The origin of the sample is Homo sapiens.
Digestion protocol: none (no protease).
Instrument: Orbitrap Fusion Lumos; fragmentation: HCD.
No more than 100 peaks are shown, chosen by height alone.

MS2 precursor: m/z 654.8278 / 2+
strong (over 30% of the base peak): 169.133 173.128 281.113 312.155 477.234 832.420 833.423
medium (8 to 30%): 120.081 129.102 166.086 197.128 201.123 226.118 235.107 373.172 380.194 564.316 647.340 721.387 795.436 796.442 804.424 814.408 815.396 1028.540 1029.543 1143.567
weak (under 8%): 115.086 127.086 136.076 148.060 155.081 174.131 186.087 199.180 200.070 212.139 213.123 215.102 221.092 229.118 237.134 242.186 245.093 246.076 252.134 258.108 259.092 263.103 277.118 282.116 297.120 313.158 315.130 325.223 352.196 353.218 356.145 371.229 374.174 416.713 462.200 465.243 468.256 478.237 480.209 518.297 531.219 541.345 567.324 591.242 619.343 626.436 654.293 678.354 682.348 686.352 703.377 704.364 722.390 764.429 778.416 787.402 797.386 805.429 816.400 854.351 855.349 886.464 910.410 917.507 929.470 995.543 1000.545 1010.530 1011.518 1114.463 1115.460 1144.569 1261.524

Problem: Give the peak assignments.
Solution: 120.081 immonium F | 166.086 y1 | 169.133 int PV-CO | 186.087 int GQ | 197.128 int PV | 215.102 int VD | 226.118 int QP | 242.186 b2 | 263.103 y2-H2O | 277.118 int EF | 281.113 y2 | 282.116 y2 13C | 297.120 int EGQ-H2O | 312.155 int PVD | 313.158 int PVD 13C | 315.130 int EGQ | 353.218 b3-H2O | 371.229 b3 | 416.713 b7 2+ | 462.200 int FEGQ | 465.243 b8 2+ | 477.234 y4 | 478.237 y4 13C | 518.297 b4 | 619.343 a5 | 647.340 b5 | 686.352 b6-H2O | 704.364 b6 | 804.424 a7 | 805.429 a7 13C | 814.408 b7-H2O | 815.396 b7-NH3 | 816.400 b7-NH3 13C | 832.420 b7 | 833.423 b7 13C | 929.470 b8 | 1000.545 a9 | 1010.530 b9-H2O | 1011.518 b9-NH3 | 1028.540 b9 | 1029.543 b9 13C | 1143.567 b10 | 1144.569 b10 13C

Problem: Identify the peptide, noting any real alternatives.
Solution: {"KIEFEGQPVDF": 0.99}

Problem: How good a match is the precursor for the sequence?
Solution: Taking 654.8272 as the calculated m/z, the error equals +1.0 ppm.